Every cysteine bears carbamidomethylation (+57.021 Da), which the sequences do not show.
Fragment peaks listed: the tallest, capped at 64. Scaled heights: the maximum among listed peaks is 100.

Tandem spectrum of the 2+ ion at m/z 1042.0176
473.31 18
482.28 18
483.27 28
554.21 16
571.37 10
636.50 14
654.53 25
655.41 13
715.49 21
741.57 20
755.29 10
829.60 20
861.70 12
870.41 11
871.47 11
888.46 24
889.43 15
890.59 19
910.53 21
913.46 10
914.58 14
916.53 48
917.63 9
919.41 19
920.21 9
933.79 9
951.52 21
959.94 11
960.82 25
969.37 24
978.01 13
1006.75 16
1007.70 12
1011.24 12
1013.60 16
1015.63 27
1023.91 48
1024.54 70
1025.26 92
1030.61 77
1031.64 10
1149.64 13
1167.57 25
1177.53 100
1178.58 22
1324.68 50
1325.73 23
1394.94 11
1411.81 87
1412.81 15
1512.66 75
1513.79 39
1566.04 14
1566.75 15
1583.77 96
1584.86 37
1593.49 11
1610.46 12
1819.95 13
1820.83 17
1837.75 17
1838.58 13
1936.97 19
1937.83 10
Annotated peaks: 473.31 is y(4), 715.49 is y(6), 829.60 is y(7), 916.53 is y(8), 1030.61 is y(9), 1177.53 is y(10), 1324.68 is y(11), 1411.81 is y(12), 1512.66 is y(13), 1583.77 is y(14), 870.41 is y(16)^2+, 978.01 is y(18)^2+, 1006.75 is y(19)^2+, 571.37 is b(7), 1167.57 is b(12), 1837.75 is b(18), 1936.97 is b(19), 1013.60 is y(9)-NH3, 1566.75 is y(14)-NH3, 482.28 is b(6)-H2O, 483.27 is b(6)-NH3, 554.21 is b(7)-NH3, 888.46 is b(10)-H2O, 1149.64 is b(12)-H2O, 1819.95 is b(18)-H2O, 1820.83 is b(18)-NH3, 917.63 is y(8) iso1, 1031.64 is y(9) iso1, 1178.58 is y(10) iso1, 1325.73 is y(11) iso1, 1412.81 is y(12) iso1, 1513.79 is y(13) iso1, 1584.86 is y(14) iso1, 1838.58 is b(18) iso1, 1937.83 is b(19) iso1
ID: AGNTGVATSFFNSNNQNIVK
Assignment confidence: 99%
Modified residues: none; Formula: C89H139N27O31; Theoretical neutral mass: 2082.0130 Da; Error: +3.7 ppm; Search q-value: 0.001; Source protein: ATP-dependent RNA helicase DBP1 (DBP1, P24784); Position in protein: 505-524; Species: Saccharomyces cerevisiae; Stretches of unproven order: N3-T4, G5-V6, N15-Q16, N17-I18

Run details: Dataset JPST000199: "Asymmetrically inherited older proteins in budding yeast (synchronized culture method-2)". Species sampled: Saccharomyces cerevisiae. Recorded for this sample: run type: fraction series; material: mother cells; time: one synchronized cell cycle from virgin G1 cells; fraction: 23. Proteins were digested with trypsin. Run on LTQ Orbitrap. Low-resolution MS/MS; allow 0.5 m/z on fragment masses.